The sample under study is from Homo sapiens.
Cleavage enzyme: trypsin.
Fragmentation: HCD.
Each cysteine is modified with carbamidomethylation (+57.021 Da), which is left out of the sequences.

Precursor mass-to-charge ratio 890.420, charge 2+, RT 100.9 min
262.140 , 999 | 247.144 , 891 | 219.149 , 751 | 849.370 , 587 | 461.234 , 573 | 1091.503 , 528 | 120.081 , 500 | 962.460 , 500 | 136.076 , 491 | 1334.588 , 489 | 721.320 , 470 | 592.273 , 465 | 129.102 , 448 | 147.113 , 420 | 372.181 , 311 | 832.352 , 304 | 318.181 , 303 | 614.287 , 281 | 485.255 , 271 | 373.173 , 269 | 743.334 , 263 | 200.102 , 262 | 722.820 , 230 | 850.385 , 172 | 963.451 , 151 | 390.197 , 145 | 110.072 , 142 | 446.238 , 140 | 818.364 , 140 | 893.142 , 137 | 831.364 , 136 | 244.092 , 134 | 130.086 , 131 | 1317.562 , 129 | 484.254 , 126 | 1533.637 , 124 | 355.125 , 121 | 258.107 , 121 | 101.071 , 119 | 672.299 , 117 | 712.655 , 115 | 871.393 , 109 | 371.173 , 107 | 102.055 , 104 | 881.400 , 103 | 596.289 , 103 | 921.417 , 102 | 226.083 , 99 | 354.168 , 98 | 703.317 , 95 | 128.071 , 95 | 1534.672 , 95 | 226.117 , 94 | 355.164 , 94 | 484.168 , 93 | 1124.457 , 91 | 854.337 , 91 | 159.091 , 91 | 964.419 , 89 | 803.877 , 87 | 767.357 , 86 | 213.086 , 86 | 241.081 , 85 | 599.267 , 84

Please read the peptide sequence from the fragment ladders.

For the precursor at m/z 890.420 in charge state 2+, the neutral mass is 1778.825 Da.

y ions in order from the C-terminus, measured from water plus a proton (19.018):
y1 147.113: +128.095 = K
y2 262.140: +115.027 = maybe D
y3 390.197: +128.057 = Q
y4 461.234: +71.037 = A
y5 592.273: +131.039 = M
y6 721.320: +129.047 = E
y7 849.370: +128.050 = Q
y8 962.460: +113.090 = L/I
y9 1091.503: +129.043 = E
y11 1334.588: +243.085 = a gap that fits D + Q, or E + N, or G + W (order open)
Subtracting the last y ion from MH+: 445.24 = residues left unassigned

b series (read from the N-terminus; start 1.007, a proton):
b2 247.144: +246.137 = a gap that fits F + V (order open)
b3 318.181: +71.037 = A
b4 446.238: +128.057 = Q
b(n) 818.364: +372.126 = residues left unassigned

The steps fix [246.137 Da]AQ[243.085 Da]ELQEMAQ[115.027 Da]K, where a mass stands for residues that they leave open. I and L are not distinguished.

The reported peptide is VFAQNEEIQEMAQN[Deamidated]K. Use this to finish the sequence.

- VF: calculated 246.137, observed 246.137
- NE: calculated 243.086, observed 243.085
- N[Deamidated]: calculated 115.027, observed 115.027
Peptide mass: 1778.815 Da (calculated).

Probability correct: 0.99
Identified fragments: imm Q = 101.071, imm E = 102.055, imm F = 120.081, y1-18 = 129.102, y1-17 = 130.086, y1 = 147.113, int(AQ) = 200.102, a2 = 219.149, int(NE-18) = 226.083, int(NE) = 244.092, b2 = 247.144, int(QE) = 258.107, y2 = 262.140, b3 = 318.181, y3-17 = 373.173, y3 = 390.197, b4 = 446.238, y4 = 461.234, y5 = 592.273, b6-17 = 672.299, y6 = 721.320, y12-18^2 = 722.820, b7 = 818.364, y7-18 = 831.364, y7-17 = 832.352, y7 = 849.370, prec-18^2 = 881.400, y8 = 962.460, y9 = 1091.503, y11-17 = 1317.562, y11 = 1334.588